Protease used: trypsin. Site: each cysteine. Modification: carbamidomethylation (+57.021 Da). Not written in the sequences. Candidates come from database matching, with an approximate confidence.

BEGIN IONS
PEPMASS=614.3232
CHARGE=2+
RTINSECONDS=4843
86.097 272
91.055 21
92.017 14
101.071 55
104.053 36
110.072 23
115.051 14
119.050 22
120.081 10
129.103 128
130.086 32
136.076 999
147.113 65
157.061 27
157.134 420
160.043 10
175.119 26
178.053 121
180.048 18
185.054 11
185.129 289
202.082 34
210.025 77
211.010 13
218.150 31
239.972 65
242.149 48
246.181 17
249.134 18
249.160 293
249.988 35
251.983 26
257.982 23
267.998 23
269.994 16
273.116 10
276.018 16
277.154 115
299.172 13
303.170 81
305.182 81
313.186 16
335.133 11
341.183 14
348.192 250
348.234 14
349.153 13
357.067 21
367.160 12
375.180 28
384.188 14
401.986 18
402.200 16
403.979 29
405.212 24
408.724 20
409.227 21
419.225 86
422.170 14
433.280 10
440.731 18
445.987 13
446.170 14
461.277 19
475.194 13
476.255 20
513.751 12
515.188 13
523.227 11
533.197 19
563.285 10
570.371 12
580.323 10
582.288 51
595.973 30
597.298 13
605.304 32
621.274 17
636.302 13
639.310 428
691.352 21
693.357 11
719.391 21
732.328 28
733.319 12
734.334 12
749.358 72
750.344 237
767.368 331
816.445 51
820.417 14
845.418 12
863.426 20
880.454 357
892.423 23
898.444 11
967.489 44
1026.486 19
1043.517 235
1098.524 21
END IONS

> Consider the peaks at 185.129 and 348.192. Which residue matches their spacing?
The spacing of 163.063 matches tyrosine (Y), whose residue mass is 163.063.

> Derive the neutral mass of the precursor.
The value is 1226.632 Da, the product of (m/z − 1.00728) and 2.

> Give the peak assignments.
147.11 is y1 +K; 218.15 is y2 +A; 305.18 is y3 +S; 419.23 is y4 +N; 582.29 is y5 +Y; 639.31 is y6 +G; 767.37 is y7 +Q; 384.19 is y7++; 880.45 is y8 +L; 440.73 is y8++; 1043.52 is y9 +Y; 185.13 is b2 +AL; 348.19 is b3 +Y; 461.28 is b4 +L; 129.10 is y1-H2O; 130.09 is y1-NH3; 402.20 is y4-NH3; 749.36 is y7-H2O; 750.34 is y7-NH3; 375.18 is y7-H2O++; 863.43 is y8-NH3; 1026.49 is y9-NH3; 513.75 is y9-NH3++; 157.13 is a2; 433.28 is a4; 202.08 is internal NS; 242.15 is internal LQ; 249.16 is internal LY-CO; 277.15 is internal LY; 299.17 is internal LQG; 335.13 is internal GYN; 349.15 is internal QGY; 405.21 is internal YLQ; 422.17 is internal GYNS; 86.10 is immonium L/I; 101.07 is immonium Q; 136.08 is immonium Y

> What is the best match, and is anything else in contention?
ALYLQGYNSAK [0.99]

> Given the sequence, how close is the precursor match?
Compared with the calculated m/z (614.3220), the error amounts to +1.9 ppm.

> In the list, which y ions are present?
y1, y2, y3, y4, y5, y6, y7, y8 and y9.

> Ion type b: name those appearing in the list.
b2, b3 and b4.

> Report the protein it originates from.
5'-nucleotidase, lipoprotein e(P4) family (D7S40_06905, A0A641A9C1), residues 72 to 82 (shared; other genes: 11).